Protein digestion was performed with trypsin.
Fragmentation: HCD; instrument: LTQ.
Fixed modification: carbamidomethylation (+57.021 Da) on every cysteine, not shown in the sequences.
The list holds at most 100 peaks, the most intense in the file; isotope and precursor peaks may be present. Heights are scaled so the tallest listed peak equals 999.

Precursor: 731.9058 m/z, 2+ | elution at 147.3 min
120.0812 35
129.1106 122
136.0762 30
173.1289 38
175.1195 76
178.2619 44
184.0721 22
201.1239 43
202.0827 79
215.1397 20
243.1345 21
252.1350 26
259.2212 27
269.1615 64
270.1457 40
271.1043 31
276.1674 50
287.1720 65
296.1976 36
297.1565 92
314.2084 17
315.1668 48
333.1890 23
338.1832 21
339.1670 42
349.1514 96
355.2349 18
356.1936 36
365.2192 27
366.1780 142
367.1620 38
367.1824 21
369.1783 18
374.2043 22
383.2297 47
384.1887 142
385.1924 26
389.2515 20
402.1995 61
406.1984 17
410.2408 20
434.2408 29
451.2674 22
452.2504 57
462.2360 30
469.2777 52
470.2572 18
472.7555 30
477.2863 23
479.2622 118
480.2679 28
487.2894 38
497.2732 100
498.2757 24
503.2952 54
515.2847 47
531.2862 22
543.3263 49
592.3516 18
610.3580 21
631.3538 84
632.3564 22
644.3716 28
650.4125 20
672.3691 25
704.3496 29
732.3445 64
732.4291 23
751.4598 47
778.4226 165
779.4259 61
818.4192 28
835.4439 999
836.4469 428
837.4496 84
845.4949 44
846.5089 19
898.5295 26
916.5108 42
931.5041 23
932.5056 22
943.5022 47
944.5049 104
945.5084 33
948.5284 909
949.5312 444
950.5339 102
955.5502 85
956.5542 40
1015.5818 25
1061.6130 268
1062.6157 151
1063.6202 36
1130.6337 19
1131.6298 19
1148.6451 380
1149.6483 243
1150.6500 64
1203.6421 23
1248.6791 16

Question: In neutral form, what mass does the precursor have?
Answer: Take the m/z, subtract 1.00728, multiply what remains by 2, and you get 1461.797 Da.

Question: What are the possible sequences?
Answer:
* GGSLSIIGFQNLTR: 0.99

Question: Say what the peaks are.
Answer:
- 120.0812: imm F
- 173.1289: int(SL-CO)
- 175.1195: y1
- 184.0721: b3-H2O
- 201.1239: int(SL)
- 202.0827: b3
- 215.1397: int(LT)
- 276.1674: y2
- 287.1720: a4
- 296.1976: int(LSI-H2O)
- 297.1565: b4-H2O
- 314.2084: int(LSI)
- 315.1668: b4
- 356.1936: int(QNL)
- 374.2043: a5
- 384.1887: b5-H2O
- 385.1924: b5-H2O isotope
- 389.2515: y3
- 402.1995: b5
- 487.2894: a6
- 497.2732: b6-H2O
- 498.2757: b6-H2O isotope
- 503.2952: y4
- 515.2847: b6
- 610.3580: b7-H2O
- 631.3538: y5
- 632.3564: y5 isotope
- 778.4226: y6
- 779.4259: y6 isotope
- 818.4192: y7-NH3
- 835.4439: y7
- 836.4469: y7 isotope
- 837.4496: y7 2nd isotope
- 931.5041: y8-NH3
- 932.5056: y8-NH3 isotope
- 948.5284: y8
- 949.5312: y8 isotope
- 950.5339: y8 2nd isotope
- 1061.6130: y9
- 1062.6157: y9 isotope
- 1063.6202: y9 2nd isotope
- 1130.6337: y10-H2O
- 1131.6298: y10-H2O isotope
- 1148.6451: y10
- 1149.6483: y10 isotope
- 1150.6500: y10 2nd isotope

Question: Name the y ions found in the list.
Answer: y1, y2, y3, y4, y5, y6, y7, y8, y9 and y10.